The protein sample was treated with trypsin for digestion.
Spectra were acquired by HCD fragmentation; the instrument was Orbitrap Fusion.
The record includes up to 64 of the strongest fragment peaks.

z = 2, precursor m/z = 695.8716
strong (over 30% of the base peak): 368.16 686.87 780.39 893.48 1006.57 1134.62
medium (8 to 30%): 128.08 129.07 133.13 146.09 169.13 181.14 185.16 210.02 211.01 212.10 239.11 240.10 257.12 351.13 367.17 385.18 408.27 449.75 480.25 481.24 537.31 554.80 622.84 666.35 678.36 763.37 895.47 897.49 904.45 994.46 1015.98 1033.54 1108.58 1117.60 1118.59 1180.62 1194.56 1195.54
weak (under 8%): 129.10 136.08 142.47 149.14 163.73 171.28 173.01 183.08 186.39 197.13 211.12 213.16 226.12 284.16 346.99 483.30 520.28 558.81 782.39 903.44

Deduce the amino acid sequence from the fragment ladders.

Precursor m/z 695.8716, charge 2+, neutral mass 1389.729 Da.

In the y series, reading runs from the C-terminus and begins at water plus a proton (19.018):
y1 181.14: +162.12 = R(+6.02)
y3 408.27: +227.13 = a gap that fits A + R, or L/I + N, or Q + V (order open)
y4 537.31: +129.04 = E
y5 666.35: +129.04 = E
y6 780.39: +114.04 = N
y7 893.48: +113.09 = L/I
y8 1006.57: +113.09 = L/I
y9 1134.62: +128.05 = Q
Gap between the last y ion and the whole peptide (MH+): 256.12 = possibly Q + Q

b ions: N-terminus first, starting mass one proton (1.007):
b2 257.12: +256.11 = possibly Q + Q
b3 385.18: +128.06 = Q

Partial sequence: (256.11 Da)QLLNEE(227.13 Da)R(+6.02). Any L could be I.

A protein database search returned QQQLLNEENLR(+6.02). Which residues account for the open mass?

256.11 Da is QQ, whose residues add up to 256.117.
227.13 Da is NL, whose residues add up to 227.127.
Total: 1389.731 Da calculated, 1389.729 Da from the precursor.

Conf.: confident, 99%
Fragment matches: 181.14 [y1] | 239.11 [b2-H2O] | 240.10 [b2-NH3] | 257.12 [b2] | 367.17 [b3-H2O] | 368.16 [b3-NH3] | 385.18 [b3] | 408.27 [y3] | 480.25 [b4-H2O] | 481.24 [b4-NH3] | 520.28 [y4-NH3] | 537.31 [y4] | 558.81 [y9-H2O²⁺] | 622.84 [y10-H2O²⁺] | 666.35 [y5] | 686.87 [precursor-H2O²⁺] | 763.37 [y6-NH3] | 780.39 [y6] | 893.48 [y7] | 1006.57 [y8] | 1117.60 [y9-NH3] | 1134.62 [y9]